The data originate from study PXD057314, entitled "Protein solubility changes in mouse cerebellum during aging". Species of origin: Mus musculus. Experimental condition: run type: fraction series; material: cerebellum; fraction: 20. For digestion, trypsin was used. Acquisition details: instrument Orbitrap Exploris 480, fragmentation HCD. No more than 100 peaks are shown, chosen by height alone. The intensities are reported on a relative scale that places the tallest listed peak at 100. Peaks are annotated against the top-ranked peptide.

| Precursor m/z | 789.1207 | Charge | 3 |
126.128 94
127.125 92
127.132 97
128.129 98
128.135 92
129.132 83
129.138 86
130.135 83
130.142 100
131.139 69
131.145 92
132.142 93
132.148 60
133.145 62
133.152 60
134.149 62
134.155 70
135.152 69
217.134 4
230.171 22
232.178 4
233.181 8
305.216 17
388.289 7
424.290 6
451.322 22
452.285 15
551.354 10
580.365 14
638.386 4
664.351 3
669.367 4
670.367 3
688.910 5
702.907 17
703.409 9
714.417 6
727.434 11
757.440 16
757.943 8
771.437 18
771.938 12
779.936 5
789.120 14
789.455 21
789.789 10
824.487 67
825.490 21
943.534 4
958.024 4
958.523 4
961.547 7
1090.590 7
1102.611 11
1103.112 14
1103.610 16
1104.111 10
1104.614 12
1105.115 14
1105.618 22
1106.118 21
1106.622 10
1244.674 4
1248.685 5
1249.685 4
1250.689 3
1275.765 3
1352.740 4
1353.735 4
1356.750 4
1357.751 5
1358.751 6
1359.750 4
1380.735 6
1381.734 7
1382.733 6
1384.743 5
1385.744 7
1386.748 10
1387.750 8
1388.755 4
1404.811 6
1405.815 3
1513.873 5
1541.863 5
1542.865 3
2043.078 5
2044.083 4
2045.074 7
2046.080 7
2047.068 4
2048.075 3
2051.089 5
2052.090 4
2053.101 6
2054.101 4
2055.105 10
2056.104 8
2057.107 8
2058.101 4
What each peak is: 126.128 is tag reporter | 127.125 is tag reporter | 127.132 is tag reporter | 128.129 is tag reporter | 128.135 is tag reporter | 129.132 is tag reporter | 129.138 is tag reporter | 130.135 is tag reporter | 130.142 is tag reporter | 131.139 is tag reporter | 131.145 is tag reporter | 132.142 is tag reporter | 132.148 is tag reporter | 133.145 is tag reporter | 133.152 is tag reporter | 134.149 is tag reporter | 134.155 is tag reporter | 135.152 is tag reporter | 305.216 is intact tag | 424.290 is a1 | 451.322 is y1 | 452.285 is b1 | 551.354 is b2 | 580.365 is y2 | 638.386 is b5++ | 702.907 is b6++ | 703.409 is b6++ 13C | 714.417 is b3 | 727.434 is y3 | 771.437 is b7++ | 771.938 is b7++ 13C | 789.120 is parent+++ | 789.455 is parent+++ 13C | 789.789 is parent+++ 13C2 | 824.487 is y4 | 825.490 is y4 13C | 943.534 is y5-H2O | 958.024 is b10++ | 958.523 is b10++ 13C | 961.547 is y5 | 1090.590 is y6 | 1275.765 is b5 | 1404.811 is b6 | 1405.815 is b6 13C | 1513.873 is a7 | 1541.863 is b7 | 1542.865 is b7 13C
Top hit: (+304.21)-FVYK(+304.21)EEHPFEK(+304.21) [very strong, 99%]
Modified residues: a TMTpro tag on the N-terminus, a TMTpro tag on K4 and a TMTpro tag on K11 | Molecular formula: C94[13C]21H172N18[15N]6O28 | Monoisotopic mass: 2364.3300 Da | Explained intensity: 82% | Cleavages seen: 9 of 10 | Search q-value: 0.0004 | Neutral mass: 2364.340 Da | Residues the ladder does not order: K4-E5